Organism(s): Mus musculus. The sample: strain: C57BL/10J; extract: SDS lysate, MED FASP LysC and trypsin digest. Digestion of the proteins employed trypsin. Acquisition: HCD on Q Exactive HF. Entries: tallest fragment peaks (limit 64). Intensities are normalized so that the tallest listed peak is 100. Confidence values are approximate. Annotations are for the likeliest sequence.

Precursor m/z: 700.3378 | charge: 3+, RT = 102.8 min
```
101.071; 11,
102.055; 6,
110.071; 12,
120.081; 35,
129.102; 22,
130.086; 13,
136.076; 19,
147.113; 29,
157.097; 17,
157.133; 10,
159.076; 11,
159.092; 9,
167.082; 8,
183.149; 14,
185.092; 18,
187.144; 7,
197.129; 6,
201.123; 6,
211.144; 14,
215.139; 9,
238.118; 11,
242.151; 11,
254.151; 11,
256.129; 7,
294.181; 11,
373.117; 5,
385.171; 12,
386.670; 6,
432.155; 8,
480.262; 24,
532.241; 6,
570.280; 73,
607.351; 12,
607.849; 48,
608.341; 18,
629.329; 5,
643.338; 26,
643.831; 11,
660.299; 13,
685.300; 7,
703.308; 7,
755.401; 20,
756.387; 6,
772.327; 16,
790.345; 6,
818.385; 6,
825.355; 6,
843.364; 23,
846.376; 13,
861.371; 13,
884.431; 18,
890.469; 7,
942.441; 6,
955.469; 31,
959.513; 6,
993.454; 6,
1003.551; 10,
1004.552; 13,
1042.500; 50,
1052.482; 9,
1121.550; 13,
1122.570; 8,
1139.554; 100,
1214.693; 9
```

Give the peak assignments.
y1 +K = 147.113, y2 +F = 294.181, y3 +W = 480.262, y6 +EFQ = 884.431, y7 +A = 955.469, y8 +S = 1042.500, y9 +P = 1139.554, y9++ = 570.280, b2 +GT = 159.076, b7 = 703.308, b8 +S = 790.345, b9 +A = 861.371, y1-H2O = 129.102, y1-NH3 = 130.086, y9-H2O = 1121.550, b3-H2O = 254.151, b7-H2O = 685.300, b8-H2O = 772.327, b9-H2O = 843.364, b10-H2O = 942.441, PS-CO internal = 157.097, PS-H2O internal = 167.082, PS internal = 185.092, TL-CO internal = 187.144, VP internal = 197.129, TL internal = 215.139, PSA-H2O internal = 238.118, LQ internal = 242.151, PSA internal = 256.129, PSAE internal = 385.171, QCEA internal = 432.155, PSAEF internal = 532.241, PSAEFQ internal = 660.299, imm. Q = 101.071, imm. E = 102.055, imm. F = 120.081, imm. W = 159.092

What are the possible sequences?
GTLQCEASAVPSAEFQWFK
Match confidence: secure, 99%

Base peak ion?
mz=1139.554; ion=y9; description=the last 9 residues (PSAEFQWFK), charge 1+

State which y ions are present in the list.
y1, y2, y3, y6, y7, y8 and y9.

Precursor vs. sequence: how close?
Referenced to the computed m/z of 700.3349, the error is +4.1 ppm.